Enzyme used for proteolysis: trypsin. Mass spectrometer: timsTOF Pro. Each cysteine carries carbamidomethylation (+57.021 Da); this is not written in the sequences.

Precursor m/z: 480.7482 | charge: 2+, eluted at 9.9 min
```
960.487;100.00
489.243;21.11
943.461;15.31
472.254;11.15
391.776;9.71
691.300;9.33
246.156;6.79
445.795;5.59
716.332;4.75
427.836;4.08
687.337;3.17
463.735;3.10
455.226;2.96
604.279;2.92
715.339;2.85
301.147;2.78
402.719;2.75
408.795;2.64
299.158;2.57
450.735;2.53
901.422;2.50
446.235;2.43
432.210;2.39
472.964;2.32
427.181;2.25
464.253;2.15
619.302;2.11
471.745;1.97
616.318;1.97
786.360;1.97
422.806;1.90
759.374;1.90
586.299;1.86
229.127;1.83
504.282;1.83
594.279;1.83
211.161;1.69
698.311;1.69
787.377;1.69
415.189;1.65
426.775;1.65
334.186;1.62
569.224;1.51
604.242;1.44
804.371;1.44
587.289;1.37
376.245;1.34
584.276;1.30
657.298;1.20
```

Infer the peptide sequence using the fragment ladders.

In neutral form, the 2+ precursor at m/z 480.7482 has a mass of 959.482 Da.

The y-ion series, read from the C-terminus, with a start of 19.018 (water plus a proton):
y2 246.156: +227.138 = possibly A + R, or L/I + N, or Q + V
y 489.243: +243.087 = possibly D + Q, or E + N, or G + W
y 604.279: +115.036 = maybe D
y 691.300: +87.021 = S
y 804.371: +113.071 = L/I
Taking the last y ion from MH+ leaves 156.12 = R

b series | from N-terminus | start H+ (1.007):
b 472.254: +471.247 = an unassigned stretch
b 586.299: +114.045 = maybe N, or G + G
b 715.339: +129.040 = E
b 786.360: +71.021 = A
From the last b ion up to MH+ less water: 156.12 = R

From these steps alone: RLS(115.036 Da)(114.045 Da)EAR. Read L as L or I.

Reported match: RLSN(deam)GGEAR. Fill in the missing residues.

115.036 Da is N(deam), whose residues add up to 115.027.
114.045 Da is GG, whose residues add up to 114.043.
Total: 959.478 Da calculated, 959.482 Da from the precursor.

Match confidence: almost certain
Annotated peaks:
229.127,y2-NH3
246.156,y2
415.189,y4-NH3
455.226,b4-NH3
471.745,prec-H2O 2+
472.254,b4
489.243,y5
586.299,b6
604.279,y6
691.300,y7
698.311,b7-NH3
715.339,b7
786.360,b8
804.371,y8
960.487,prec